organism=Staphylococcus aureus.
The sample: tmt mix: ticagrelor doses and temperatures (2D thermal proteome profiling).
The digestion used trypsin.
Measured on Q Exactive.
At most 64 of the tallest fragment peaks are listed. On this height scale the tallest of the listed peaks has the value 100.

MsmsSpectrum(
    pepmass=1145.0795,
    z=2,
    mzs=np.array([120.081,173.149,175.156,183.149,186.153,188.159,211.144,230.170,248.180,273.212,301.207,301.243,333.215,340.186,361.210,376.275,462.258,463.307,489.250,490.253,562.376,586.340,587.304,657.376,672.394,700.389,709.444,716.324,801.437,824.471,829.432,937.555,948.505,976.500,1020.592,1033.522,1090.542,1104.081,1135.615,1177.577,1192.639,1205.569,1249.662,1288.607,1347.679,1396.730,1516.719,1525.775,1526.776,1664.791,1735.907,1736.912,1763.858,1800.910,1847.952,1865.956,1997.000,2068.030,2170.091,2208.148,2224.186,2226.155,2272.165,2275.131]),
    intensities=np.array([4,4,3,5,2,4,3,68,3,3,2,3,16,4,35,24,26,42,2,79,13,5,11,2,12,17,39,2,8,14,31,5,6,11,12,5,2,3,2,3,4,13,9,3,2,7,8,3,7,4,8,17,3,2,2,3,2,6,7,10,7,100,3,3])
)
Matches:
- (tmt)-MEPIEFGGDM(ox)IDFVSK(tmt) | 99%
Intensity explained: 72%
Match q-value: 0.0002
Protein match: Probable cysteine desulfurase (csd, P63518)
Protein positions: 249-264
Neutral mass: 2288.144 Da
Interpreted peaks: 490.253: b2, 230.170: intact tag, 463.307: y2, 709.444: y4, 361.210: b1, 829.432: b5, 462.258: a2, 376.275: y1, 700.389: b4, 333.215: a1, 824.471: y5, 562.376: y3, 1205.569: b9, 1020.592: y7-CH4SO, 672.394: a4, 587.304: b3, 976.500: b6, 1249.662: y10-CH4SO, 801.437: a5, 1735.907: y14-CH4SO, 1516.719: b12-CH4SO, 1396.730: y11-CH4SO, 948.505: a6, 1033.522: b7, 937.555: y6, 183.149: internal-PI-CO, 340.186: internal-EPI, 1192.639: y9-CH4SO, 120.081: immonium F, 1525.775: y12-CH4SO, 211.144: internal-PI, 1177.577: a9, 1288.607: b10-CH4SO, 1135.615: y8-CH4SO, 1090.542: b8